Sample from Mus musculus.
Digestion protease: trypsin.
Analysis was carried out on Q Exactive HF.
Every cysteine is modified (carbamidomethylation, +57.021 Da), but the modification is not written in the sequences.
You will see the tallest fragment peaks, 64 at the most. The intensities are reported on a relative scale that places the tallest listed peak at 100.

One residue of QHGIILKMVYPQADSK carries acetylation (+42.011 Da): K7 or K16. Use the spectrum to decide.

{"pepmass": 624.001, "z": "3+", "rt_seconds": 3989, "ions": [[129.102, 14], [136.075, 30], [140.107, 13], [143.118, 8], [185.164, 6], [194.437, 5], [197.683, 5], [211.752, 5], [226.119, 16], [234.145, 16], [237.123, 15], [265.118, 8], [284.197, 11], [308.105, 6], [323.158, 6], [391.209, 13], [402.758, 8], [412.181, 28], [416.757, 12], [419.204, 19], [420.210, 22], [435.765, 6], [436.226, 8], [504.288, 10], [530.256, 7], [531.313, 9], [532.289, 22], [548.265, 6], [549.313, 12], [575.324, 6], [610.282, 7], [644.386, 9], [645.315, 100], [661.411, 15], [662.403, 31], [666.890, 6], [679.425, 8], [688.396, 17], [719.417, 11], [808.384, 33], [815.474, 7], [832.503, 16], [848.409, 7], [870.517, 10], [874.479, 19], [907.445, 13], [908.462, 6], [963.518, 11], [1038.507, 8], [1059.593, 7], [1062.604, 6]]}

A fit to y4 at 420.210, y6 at 645.315 and y7 at 808.384 is obtained with K7 and not with K16. The modified site is K7, giving QHGIILK(ac)MVYPQADSK.

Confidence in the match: 99%
What each peak is:
129.102: y1-H2O
136.075: imm. Y
143.118: imm. K(ac)
226.119: PQ internal
234.145: y2
284.197: LK(ac) internal
323.158: y6++
412.181: PQAD internal
416.757: b7++
419.204: b4-NH3
420.210: y4
436.226: b4
530.256: y5-H2O
531.313: b5-H2O
532.289: b5-NH3
548.265: y5
549.313: b5
644.386: b6-H2O
645.315: y6
662.403: b6
808.384: y7
815.474: b7-NH3
832.503: b7
907.445: y8
1038.507: y9
1062.604: b9